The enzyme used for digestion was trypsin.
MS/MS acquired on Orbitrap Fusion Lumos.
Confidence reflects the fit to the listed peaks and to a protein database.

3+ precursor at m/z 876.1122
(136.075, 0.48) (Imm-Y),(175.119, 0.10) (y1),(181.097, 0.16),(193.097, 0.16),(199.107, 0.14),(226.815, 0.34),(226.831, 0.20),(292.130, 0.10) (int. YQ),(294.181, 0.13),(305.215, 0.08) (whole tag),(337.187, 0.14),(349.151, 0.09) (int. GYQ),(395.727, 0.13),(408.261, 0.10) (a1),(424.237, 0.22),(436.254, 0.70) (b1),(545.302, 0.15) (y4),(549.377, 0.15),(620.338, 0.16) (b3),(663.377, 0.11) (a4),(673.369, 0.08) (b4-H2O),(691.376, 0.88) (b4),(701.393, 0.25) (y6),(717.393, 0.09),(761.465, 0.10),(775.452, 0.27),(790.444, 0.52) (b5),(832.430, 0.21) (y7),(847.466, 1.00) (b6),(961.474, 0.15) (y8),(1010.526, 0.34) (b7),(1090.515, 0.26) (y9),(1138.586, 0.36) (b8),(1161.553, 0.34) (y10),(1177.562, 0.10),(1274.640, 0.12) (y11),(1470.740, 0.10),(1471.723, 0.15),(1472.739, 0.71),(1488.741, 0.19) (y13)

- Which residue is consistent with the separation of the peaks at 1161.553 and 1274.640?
  Subtraction gives 113.087, which matches the residue mass of leucine or isoleucine (L/I) (113.084).

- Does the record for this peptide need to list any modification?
  Yes. To be listed: a TMTpro tag on the N-terminus and oxidation on P9.

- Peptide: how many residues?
  A total of 21 residues.

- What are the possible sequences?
  [TMTpro]-MPSAVGYQP[Oxidation]TLAEEMGVLQER
Conf.: 99%

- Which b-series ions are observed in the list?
  b1, b3, b4, b5, b6, b7 and b8.